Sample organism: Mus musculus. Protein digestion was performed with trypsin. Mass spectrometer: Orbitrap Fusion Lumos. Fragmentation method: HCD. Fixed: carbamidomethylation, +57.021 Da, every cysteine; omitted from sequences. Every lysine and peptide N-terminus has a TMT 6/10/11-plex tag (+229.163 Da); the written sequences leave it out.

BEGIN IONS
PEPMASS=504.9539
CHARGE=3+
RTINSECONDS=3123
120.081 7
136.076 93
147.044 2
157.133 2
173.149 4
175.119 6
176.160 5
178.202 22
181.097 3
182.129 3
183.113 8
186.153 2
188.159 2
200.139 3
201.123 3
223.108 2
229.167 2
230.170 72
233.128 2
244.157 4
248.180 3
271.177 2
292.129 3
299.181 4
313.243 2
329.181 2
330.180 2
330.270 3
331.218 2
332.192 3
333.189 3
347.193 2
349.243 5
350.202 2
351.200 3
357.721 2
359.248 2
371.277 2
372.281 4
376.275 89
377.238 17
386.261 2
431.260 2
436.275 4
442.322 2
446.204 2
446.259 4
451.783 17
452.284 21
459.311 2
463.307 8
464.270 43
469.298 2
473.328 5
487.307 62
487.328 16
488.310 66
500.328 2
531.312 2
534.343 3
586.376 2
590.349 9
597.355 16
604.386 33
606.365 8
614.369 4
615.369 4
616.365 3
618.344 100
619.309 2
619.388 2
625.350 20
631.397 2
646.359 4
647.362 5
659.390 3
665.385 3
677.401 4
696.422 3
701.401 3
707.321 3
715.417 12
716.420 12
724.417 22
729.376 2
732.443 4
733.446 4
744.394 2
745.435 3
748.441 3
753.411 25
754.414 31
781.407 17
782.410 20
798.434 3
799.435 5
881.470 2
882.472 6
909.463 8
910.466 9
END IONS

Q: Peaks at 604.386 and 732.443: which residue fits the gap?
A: A difference of 128.057 is observed; it matches glutamine (Q), residue mass 128.059.

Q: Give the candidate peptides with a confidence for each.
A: FSPGYQVEK
Probability: 0.98
Not ruled out: -

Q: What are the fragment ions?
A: immonium F (120.08), immonium Y (136.08), whole tag (230.17), y2-H2O++ (244.16), int. YQ (292.13), a1 (349.24), y4-H2O++ (357.72), y1-NH3 (359.25), y1 (376.28), b1 (377.24), a2 (436.28), int. PGYQ (446.20), b2-H2O (446.26), b2 (464.27), y2-H2O (487.31), y3-H2O (586.38), a4 (590.35), y3 (604.39), b4 (618.34), y4-NH3 (715.42), y4 (732.44), a5 (753.41), b5 (781.41), a6 (881.47), b6 (909.46), b6 isotope (910.47)

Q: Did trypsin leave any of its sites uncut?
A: Zero.

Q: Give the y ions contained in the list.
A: y1, y3 and y4.